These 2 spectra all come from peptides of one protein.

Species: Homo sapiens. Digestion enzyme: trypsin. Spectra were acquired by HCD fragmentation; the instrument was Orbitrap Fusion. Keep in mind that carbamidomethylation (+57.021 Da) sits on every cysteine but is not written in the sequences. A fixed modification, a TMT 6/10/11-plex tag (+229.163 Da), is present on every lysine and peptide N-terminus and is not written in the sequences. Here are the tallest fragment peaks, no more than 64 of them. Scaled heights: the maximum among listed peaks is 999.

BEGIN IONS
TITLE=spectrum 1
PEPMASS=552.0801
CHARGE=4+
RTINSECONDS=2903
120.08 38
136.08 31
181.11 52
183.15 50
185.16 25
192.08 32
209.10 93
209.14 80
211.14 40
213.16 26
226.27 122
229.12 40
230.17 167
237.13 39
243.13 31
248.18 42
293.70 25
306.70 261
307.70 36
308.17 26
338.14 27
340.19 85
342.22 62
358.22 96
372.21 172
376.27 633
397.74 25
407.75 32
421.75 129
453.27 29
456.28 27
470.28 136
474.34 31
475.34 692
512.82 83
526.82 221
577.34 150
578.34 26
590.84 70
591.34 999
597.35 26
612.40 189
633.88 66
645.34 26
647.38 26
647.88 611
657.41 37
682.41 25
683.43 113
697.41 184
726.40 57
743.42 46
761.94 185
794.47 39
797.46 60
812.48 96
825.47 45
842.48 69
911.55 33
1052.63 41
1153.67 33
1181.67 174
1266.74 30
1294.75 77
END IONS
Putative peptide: VREEVPLELVEAHVK - 99%
What each peak is: 591.34 b8++, 475.34 y2, 376.27 y1, 647.88 b9++, 306.70 y3++, 526.82 b7++, 612.40 y3, 761.94 b11++, 697.41 b10++, 1181.67 b8, 372.21 b4++, 230.17 tag ion, 577.34 y8++, 470.28 b6++, 421.75 b5++, 683.43 y4, 812.48 y5, 209.10 internal AH, 340.19 internal PLE, 512.82 y7++, 209.14 internal HV-CO, 1294.75 b9, 842.48 b5, 633.88 y9++, 342.22 y4++, 797.46 b12++, 726.40 b4-NH3, 181.11 internal AH-CO, 183.15 internal PL-CO, 743.42 b4, 825.47 b5-NH3, 1052.63 b7, 229.12 internal EV, 211.14 internal PL, 794.47 y5-H2O, 237.13 internal HV, 307.70 b3++, 911.55 y6, 1153.67 y8, 243.13 internal LE, 453.27 internal PLEL, 338.14 internal EAH, 456.28 y6++, 597.35 b3-NH3, 213.16 internal LV, 308.17 internal AHV, 185.16 internal LV-CO, 682.41 y10++, 397.74 y5-H2O++

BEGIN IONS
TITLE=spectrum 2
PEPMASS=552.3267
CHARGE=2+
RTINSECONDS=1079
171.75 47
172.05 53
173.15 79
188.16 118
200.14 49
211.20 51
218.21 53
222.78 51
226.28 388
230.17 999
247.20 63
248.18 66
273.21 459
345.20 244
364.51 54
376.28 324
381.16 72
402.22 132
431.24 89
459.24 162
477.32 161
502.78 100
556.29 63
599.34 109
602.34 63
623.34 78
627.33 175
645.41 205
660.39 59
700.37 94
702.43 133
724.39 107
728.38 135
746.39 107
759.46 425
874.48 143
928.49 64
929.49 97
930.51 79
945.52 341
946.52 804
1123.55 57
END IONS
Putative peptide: DGGPATK - 99%
What each peak is: 230.17 tag ion, 759.46 y6, 376.28 y1, 345.20 b1, 645.41 y4, 627.33 b5, 459.24 b3, 477.32 y2, 728.38 b6, 702.43 y5, 402.22 b2, 599.34 a5, 431.24 a3, 556.29 b4

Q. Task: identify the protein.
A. SWI/SNF complex subunit SMARCC1 (SMARCC1, Q92922).

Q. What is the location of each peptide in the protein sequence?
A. DGGPATK (35-41), VREEVPLELVEAHVK (725-739).

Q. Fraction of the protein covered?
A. 2% (22 of 1105 residues).